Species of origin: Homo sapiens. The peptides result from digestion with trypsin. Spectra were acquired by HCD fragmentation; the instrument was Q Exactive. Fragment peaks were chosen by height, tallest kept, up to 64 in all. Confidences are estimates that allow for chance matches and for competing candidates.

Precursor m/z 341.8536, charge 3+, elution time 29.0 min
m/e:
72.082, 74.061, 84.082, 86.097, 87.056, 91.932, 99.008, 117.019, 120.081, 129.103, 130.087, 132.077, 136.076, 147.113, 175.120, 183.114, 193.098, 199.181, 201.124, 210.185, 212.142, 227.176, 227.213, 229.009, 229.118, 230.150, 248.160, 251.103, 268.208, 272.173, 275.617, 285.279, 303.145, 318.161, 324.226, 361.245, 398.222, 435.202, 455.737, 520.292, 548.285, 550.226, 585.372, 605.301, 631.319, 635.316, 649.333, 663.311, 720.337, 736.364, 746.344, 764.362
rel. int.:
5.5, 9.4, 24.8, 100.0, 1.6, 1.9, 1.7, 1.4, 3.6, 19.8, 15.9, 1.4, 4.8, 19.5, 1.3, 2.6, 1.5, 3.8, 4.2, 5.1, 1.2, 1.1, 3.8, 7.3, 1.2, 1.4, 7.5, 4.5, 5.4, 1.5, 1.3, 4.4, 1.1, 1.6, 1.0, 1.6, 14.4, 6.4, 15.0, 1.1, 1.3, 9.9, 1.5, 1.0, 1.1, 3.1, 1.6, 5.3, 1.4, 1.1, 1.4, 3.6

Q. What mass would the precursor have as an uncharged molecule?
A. 1022.539 Da, which is the difference m/z − 1.00728 multiplied by 3.

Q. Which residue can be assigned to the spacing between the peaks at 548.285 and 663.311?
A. The match is aspartate (D): gap 115.026, residue mass 115.027.

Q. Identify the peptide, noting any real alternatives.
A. {"LDYRDITK": "very strong"}

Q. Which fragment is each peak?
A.
74.06,y1²⁺
84.08,imm K-NH3
86.10,imm L/I
129.10,y1-H2O
130.09,y1-NH3
136.08,imm Y
147.11,y1
201.12,a2
229.12,b2
230.15,y2-H2O
248.16,y2
361.25,y3
398.22,y6²⁺
435.20,internal DYR
455.74,y7²⁺
520.29,a4
548.29,b4
550.23,internal DYRD
635.32,a5
663.31,b5